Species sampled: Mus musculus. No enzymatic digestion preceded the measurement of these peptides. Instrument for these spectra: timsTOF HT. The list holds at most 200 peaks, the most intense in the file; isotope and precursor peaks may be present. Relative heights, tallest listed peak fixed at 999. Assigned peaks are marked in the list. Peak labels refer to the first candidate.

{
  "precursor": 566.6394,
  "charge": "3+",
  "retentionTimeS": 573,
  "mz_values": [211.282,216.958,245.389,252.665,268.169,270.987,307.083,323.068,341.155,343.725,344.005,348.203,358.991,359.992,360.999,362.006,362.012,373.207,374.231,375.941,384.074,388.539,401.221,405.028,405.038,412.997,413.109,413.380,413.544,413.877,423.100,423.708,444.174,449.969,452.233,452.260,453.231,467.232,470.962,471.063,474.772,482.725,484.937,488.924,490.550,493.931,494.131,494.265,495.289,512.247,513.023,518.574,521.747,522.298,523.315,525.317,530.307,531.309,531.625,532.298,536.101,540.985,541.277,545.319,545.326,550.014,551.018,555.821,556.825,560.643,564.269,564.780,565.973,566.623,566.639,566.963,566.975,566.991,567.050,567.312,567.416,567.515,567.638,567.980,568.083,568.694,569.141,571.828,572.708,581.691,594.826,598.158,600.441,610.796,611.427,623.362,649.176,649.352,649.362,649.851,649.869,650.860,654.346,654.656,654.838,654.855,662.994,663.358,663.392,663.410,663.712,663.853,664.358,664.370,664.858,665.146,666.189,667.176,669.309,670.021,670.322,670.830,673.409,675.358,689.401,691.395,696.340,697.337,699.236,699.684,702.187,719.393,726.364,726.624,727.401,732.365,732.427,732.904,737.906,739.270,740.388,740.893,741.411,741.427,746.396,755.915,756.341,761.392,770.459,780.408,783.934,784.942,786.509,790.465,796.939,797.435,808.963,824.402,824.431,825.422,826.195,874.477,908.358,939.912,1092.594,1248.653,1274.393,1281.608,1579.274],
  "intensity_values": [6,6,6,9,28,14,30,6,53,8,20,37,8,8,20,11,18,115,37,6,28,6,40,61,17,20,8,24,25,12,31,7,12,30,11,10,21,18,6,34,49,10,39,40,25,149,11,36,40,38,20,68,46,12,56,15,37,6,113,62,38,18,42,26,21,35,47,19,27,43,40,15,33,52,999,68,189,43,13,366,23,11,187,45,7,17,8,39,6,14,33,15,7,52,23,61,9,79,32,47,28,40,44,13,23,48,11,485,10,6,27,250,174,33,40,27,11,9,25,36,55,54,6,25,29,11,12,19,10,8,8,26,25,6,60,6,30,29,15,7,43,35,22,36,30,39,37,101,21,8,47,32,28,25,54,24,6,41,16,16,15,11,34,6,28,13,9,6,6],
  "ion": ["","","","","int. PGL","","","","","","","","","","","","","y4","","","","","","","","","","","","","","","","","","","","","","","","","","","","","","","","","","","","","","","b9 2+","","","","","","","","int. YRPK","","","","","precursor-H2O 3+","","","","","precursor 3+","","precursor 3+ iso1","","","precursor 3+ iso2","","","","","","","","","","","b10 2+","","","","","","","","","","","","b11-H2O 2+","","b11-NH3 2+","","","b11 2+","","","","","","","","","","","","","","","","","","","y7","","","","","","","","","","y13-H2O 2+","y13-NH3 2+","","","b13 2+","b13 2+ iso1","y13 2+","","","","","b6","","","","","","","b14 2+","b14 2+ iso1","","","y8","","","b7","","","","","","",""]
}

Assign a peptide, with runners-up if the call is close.
SEYRPKIKGEHPGLS [almost certain]

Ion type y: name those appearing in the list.
y4, y7, y8 and y13.

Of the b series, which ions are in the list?
b6, b7, b9, b10, b11, b13 and b14.

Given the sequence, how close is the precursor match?
The computed m/z is 566.6372; the error is therefore +3.9 ppm.

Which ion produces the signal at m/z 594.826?
That peak, m/z 594.826, is b10 2+: the first 10 residues (SEYRPKIKGE), charge 2+.